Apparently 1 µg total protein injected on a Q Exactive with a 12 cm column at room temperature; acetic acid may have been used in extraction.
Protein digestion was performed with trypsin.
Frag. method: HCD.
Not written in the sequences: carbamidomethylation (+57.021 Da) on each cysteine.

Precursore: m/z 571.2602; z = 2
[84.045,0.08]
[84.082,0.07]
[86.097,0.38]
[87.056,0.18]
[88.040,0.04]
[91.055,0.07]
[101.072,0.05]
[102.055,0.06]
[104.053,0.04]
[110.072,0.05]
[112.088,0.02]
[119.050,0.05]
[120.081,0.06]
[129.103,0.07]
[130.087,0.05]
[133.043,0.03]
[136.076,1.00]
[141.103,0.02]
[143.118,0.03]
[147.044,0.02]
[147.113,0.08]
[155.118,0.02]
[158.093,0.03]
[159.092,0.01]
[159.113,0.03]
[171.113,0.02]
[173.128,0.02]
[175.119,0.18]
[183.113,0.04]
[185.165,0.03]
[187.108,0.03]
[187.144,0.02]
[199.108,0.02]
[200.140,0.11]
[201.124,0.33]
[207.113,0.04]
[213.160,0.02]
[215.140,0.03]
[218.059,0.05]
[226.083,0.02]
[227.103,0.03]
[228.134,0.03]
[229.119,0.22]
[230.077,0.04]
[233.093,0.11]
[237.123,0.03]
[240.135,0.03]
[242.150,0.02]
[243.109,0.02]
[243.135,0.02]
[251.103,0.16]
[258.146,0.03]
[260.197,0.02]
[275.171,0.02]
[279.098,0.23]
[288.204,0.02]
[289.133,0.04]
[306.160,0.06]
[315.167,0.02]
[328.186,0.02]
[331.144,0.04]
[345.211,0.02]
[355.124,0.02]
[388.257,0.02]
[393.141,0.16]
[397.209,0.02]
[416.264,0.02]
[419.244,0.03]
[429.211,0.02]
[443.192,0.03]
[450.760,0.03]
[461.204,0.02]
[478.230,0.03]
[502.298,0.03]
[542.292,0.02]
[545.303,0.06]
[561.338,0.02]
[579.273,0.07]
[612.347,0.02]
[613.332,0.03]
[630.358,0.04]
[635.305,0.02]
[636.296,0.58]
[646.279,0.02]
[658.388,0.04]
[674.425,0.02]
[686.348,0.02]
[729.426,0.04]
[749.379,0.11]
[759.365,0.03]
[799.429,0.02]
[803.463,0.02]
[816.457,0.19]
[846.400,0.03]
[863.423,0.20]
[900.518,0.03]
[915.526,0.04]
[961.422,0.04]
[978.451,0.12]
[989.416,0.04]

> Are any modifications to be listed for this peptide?
Modifications to report: none.

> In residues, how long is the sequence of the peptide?
9 amino acid residues.

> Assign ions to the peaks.
175.119 y1
306.160 y2
419.244 y3
579.273 y4
636.296 y5
749.379 y6
863.423 y7
978.451 y8
279.098 b2
393.141 b3
158.093 y1-NH3
289.133 y2-NH3
846.400 y7-NH3
961.422 y8-NH3
251.103 a2
143.118 internal IG-CO
171.113 internal IG
200.140 internal NI-CO
218.059 internal GC
228.134 internal NI
230.077 internal DN
331.144 internal IGC
86.097 L/I immonium
87.056 N immonium
88.040 D immonium
104.053 M immonium
112.088 R-NH3 immonium
133.043 C(cam) immonium
136.076 Y immonium

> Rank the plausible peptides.
- YDNIGCIMR [99%]

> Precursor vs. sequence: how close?
theoretical_mz=571.2601; error=+0.2 ppm.

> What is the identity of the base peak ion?
Ion: Y immonium. m/z: 136.076. Corresponds to the immonium ion of tyrosine.

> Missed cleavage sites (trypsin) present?
None present.

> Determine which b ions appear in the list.
b2 and b3.